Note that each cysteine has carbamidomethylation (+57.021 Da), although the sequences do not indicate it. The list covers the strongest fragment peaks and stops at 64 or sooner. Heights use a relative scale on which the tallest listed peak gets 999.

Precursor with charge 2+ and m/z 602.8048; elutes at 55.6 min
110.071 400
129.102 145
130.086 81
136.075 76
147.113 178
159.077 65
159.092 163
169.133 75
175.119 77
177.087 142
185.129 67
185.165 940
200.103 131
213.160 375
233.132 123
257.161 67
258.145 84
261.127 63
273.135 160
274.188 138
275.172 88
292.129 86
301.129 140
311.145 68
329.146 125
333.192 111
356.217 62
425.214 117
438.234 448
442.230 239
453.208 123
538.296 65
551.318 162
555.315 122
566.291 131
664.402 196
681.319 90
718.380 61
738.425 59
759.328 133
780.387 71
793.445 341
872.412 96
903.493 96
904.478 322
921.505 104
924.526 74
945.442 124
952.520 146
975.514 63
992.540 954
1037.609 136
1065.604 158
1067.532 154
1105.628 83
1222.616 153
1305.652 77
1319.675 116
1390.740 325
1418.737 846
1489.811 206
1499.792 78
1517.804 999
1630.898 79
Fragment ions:
| m/z | ion |
|---|---|
| 147.113 | y1 +K |
| 333.192 | y2 +W |
| 904.478 | y7 |
| 1067.532 | y8 +Y |
| 301.129 | b2 +HY |
| 759.328 | b6 |
| 872.412 | b7 +L |
| 129.102 | y1-H2O |
| 130.086 | y1-NH3 |
| 273.135 | a2 |
| 110.071 | immonium H |
| 136.075 | immonium Y |
| 159.092 | immonium W |
Ranking: {"HYSEIELWK": 0.99}
PTMs: none
Intensity explained: 18%
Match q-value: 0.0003

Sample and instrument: Digestion protease: trypsin. Acquisition instrument: Orbitrap Exploris 480.